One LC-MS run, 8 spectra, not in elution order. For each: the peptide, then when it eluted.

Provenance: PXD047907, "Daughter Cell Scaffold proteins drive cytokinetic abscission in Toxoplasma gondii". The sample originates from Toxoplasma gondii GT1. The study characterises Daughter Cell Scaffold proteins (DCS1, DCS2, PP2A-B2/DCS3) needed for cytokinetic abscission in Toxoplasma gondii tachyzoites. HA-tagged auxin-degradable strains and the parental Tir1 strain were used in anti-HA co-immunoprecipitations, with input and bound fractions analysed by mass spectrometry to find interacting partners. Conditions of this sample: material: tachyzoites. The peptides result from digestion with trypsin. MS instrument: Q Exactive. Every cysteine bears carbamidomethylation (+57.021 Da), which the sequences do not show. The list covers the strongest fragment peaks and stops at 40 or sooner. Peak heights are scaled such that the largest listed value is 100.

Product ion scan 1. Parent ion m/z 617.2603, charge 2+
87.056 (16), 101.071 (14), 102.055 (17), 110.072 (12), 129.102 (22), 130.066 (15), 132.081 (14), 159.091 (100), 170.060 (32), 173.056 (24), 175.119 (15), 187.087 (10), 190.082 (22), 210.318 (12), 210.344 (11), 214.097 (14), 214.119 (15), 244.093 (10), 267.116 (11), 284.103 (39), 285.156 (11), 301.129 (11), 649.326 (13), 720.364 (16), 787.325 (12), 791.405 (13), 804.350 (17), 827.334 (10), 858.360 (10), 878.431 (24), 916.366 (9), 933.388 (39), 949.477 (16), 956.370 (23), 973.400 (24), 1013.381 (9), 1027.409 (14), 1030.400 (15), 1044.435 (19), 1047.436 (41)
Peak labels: 190.082 (y2), 804.350 (y7), 933.388 (y8), 1047.436 (y9), 301.129 (b2), 973.400 (b7), 1044.435 (b8), 173.056 (y2-NH3), 244.093 (y3-NH3), 787.325 (y7-NH3), 916.366 (y8-NH3), 1030.400 (y9-NH3), 284.103 (b2-NH3), 827.334 (b6-NH3), 956.370 (b7-NH3), 1027.409 (b8-NH3), 87.056 (imm N), 102.055 (imm E), 159.091 (imm W)
Call: WNEEREEANG
ID confidence: confident, 99%
RT: 17.1 min

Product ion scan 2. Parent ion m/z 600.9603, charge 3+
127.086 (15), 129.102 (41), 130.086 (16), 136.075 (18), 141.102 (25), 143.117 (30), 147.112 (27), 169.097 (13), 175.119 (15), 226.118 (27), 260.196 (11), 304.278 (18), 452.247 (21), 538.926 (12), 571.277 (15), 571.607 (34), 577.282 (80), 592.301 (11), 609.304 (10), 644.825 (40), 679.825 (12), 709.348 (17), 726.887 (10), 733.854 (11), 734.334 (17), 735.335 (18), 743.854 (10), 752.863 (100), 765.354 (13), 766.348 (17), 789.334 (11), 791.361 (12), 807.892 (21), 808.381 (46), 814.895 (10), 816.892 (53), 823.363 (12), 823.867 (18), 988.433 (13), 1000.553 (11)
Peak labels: 147.112 (y1), 260.196 (y2), 452.247 (y7++), 609.304 (y10++), 644.825 (y11++), 709.348 (y12++), 752.863 (y13++), 816.892 (y14++), 577.282 (y15+++), 169.097 (b2), 129.102 (y1-H2O), 130.086 (y1-NH3), 743.854 (y13-H2O++), 807.892 (y14-H2O++), 808.381 (y14-NH3++), 141.102 (a2), 226.118 (int(PQ))
Call: APQSEANAETREEQLK
ID confidence: confident, 99%
RT: 18.2 min

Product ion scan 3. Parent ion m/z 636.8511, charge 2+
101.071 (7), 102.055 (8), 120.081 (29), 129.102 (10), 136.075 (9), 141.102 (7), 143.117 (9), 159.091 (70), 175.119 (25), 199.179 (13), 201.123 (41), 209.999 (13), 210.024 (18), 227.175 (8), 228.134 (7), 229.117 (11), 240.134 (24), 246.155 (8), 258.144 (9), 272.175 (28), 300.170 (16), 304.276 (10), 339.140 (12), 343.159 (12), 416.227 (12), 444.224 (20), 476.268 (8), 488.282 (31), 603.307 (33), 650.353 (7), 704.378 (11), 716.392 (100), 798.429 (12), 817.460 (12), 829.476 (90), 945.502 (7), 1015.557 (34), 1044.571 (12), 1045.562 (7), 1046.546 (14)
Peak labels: 175.119 (y1), 246.155 (y2), 488.282 (y4), 603.307 (y5), 716.392 (y6), 829.476 (y7), 1015.557 (y8), 258.144 (b3), 444.224 (b4), 240.134 (b3-H2O), 416.227 (a4), 199.179 (int(IL-CO)), 201.123 (int(SL)), 227.175 (int(IL)), 272.175 (int(LW-CO)), 300.170 (int(LW)), 102.055 (imm E), 159.091 (imm W)
Call: GSLWILDELAR
ID confidence: confident, 99%
Looks chimeric with: DLNLLLDSLEK/2 at m/z 636.86, with 229.117 (b2), 343.159 (b3), 476.268 (y4), 704.378 (y6), 817.460 (y7)
RT: 53.9 min

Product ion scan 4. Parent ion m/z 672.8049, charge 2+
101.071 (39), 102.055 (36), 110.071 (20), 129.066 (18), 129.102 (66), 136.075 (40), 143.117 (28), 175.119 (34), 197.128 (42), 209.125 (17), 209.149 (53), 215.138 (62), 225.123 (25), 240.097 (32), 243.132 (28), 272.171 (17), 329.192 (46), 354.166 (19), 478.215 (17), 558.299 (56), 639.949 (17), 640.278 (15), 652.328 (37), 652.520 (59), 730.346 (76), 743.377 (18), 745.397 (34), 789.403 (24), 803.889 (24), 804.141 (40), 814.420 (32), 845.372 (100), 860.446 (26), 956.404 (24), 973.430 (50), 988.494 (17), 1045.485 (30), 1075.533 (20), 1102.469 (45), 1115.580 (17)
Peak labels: 175.119 (y1), 272.171 (y2), 329.192 (y3), 558.299 (y5), 730.346 (y7), 845.372 (y8), 973.430 (y9), 1102.469 (y10), 243.132 (b2), 956.404 (y9-NH3), 478.215 (y9-H2O++), 225.123 (b2-H2O), 354.166 (b3-H2O), 102.055 (a1), 215.138 (a2), 101.071 (imm Q)
Call: ELEQDGDTQGPR
ID confidence: confident, 99%
RT: 17.9 min

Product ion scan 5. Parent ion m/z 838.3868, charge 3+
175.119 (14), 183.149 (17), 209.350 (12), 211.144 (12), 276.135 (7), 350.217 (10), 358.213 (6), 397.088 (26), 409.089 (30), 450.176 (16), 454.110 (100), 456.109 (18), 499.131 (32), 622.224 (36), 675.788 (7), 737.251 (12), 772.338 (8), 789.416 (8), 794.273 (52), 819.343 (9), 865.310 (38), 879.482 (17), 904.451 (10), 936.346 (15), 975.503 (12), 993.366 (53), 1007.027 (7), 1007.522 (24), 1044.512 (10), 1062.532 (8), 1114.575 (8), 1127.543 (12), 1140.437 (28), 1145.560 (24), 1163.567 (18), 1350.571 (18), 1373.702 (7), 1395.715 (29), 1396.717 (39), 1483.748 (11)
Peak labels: 175.119 (y1), 450.176 (y3), 622.224 (y5), 737.251 (y6), 794.273 (y7), 865.310 (y8), 936.346 (y9), 993.366 (y10), 1140.437 (y11), 1350.571 (y13), 675.788 (y13++), 350.217 (b3), 904.451 (b8), 1163.567 (b11), 1373.702 (b13), 1044.512 (b10-H2O), 1145.560 (b11-H2O), 183.149 (int(PL-CO)), 211.144 (int(PL)), 276.135 (int(FGA)), 358.213 (int(PLF))
Call: VLHPDQVDASTPLFGAAGDGDCDR
ID confidence: confident, 99%
RT: 37.1 min

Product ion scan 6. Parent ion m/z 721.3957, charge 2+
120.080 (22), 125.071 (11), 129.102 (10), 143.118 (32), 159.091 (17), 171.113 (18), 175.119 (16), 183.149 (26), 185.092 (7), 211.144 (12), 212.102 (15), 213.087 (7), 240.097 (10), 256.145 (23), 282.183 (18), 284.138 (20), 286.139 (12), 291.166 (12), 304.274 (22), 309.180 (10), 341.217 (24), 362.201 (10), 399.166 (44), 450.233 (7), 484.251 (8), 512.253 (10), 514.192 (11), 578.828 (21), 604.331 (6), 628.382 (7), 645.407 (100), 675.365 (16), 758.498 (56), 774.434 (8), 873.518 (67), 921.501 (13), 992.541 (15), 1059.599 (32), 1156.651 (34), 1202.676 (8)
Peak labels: 175.119 (y1), 645.407 (y5), 758.498 (y6), 873.518 (y7), 1059.599 (y8), 1156.651 (y9), 578.828 (y9++), 171.113 (b2), 286.139 (b3), 628.382 (y5-NH3), 143.118 (a2), 183.149 (int(LP-CO)), 185.092 (int(DP-CO)), 211.144 (int(LP)), 213.087 (int(DP)), 256.145 (int(PW-CO)), 284.138 (int(PW)), 399.166 (int(DPW)), 512.253 (int(LDPW)), 514.192 (int(DPWD)), 120.080 (imm F), 159.091 (imm W)
Call: GLDPWDLPFLLR
ID confidence: confident, 99%
RT: 60.3 min

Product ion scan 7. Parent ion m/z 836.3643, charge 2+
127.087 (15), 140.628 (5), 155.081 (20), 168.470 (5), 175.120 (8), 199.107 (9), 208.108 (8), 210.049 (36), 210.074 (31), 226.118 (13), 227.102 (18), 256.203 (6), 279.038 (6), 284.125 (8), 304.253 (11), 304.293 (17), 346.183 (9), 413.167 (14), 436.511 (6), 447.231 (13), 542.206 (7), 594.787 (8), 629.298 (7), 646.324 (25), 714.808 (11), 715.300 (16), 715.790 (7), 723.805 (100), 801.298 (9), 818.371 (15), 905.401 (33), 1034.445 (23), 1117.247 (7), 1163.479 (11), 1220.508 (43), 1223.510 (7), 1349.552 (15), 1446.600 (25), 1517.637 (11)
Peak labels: 175.120 (y1), 346.183 (y3), 447.231 (y4), 646.324 (y6), 818.371 (y8), 905.401 (y9), 1034.445 (y10), 1163.479 (y11), 1220.508 (y12), 1349.552 (y13), 1446.600 (y14), 723.805 (y14++), 1517.637 (y15), 155.081 (b2), 226.118 (b3), 629.298 (y6-NH3), 714.808 (y14-H2O++), 715.300 (y14-NH3++), 208.108 (b3-H2O), 127.087 (a2), 199.107 (int(PE-CO)), 227.102 (int(PE)), 284.125 (int(PEG)), 413.167 (int(PEGE)), 542.206 (int(PEGEE))
Call: GPAPEGEESGDQATGNR
ID confidence: confident, 99%
RT: 16.2 min

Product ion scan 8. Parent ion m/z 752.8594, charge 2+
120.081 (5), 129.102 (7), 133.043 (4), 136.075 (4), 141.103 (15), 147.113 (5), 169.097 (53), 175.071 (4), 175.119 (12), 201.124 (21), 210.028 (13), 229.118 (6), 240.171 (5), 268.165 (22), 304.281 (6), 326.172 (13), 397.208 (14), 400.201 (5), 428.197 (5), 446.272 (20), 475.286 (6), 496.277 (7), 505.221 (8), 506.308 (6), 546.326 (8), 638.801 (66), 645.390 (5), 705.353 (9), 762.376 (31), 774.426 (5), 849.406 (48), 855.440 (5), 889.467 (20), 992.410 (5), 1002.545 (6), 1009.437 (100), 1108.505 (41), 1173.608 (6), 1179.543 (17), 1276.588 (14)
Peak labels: 175.119 (y1), 446.272 (y4), 705.353 (y7), 762.376 (y8), 849.406 (y9), 1009.437 (y10), 505.221 (y10++), 1108.505 (y11), 1179.543 (y12), 1276.588 (y13), 638.801 (y13++), 229.118 (b2), 326.172 (b3), 397.208 (b4), 496.277 (b5), 992.410 (y10-NH3), 201.124 (a2), 141.103 (int(PA-CO)), 169.097 (int(PA)), 268.165 (int(PAV)), 428.197 (int(PAVC)), 133.043 (imm C(cam))
Call: DLPAVCSGGSDSALR
ID confidence: confident, 99%
Looks chimeric with: DSEGNLDEVATQVK/2 at m/z 752.86, with 147.113 (y1), 475.286 (y4), 546.326 (y5), 645.390 (y6), 889.467 (y8), 1002.545 (y9), 1173.608 (y11)
RT: 32.6 min